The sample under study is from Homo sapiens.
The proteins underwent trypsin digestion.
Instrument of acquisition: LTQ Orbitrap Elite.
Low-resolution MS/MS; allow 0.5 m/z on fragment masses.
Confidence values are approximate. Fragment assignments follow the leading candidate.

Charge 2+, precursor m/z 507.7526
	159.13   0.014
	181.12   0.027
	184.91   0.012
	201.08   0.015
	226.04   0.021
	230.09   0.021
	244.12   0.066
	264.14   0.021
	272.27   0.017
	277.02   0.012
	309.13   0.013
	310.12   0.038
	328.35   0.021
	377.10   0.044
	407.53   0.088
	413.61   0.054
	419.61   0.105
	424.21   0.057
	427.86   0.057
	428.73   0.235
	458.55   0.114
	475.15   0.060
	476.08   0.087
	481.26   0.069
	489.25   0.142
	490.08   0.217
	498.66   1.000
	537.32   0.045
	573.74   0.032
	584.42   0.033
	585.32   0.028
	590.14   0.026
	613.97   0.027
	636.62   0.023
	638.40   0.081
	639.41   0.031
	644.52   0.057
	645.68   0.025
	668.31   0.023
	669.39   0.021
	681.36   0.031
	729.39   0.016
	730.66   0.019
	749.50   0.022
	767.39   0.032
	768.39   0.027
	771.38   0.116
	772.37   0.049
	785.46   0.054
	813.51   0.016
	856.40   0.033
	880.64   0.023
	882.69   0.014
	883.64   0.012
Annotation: 181.12 y1 +R[+6.0201]; 310.12 y2 +E; 424.21 y3 +N; 537.32 y4 +L; 638.40 y5 +T; 785.46 y6 +M[+15.9949]; 856.40 y7 +A; 428.73 y7++; 230.09 b3 +SAA; 377.10 b4 +M[+15.9949]; 767.39 y6-H2O; 419.61 y7-H2O++; 498.66 prec-H2O++; 639.41 y5 isotope
Putative peptide: SAAM[+15.9949]TLNER[+6.0201]
How sure: 99%
Modifications: oxidation on M4 and a heavy SILAC label on R9
Molecular formula: C33[13C]6H69N13O16S
Calculated mass: 1013.4907 Da
Precursor mass error: -0.1 ppm
Protein: Bcl-2-associated transcription factor 1 (BCLAF1, Q9NYF8)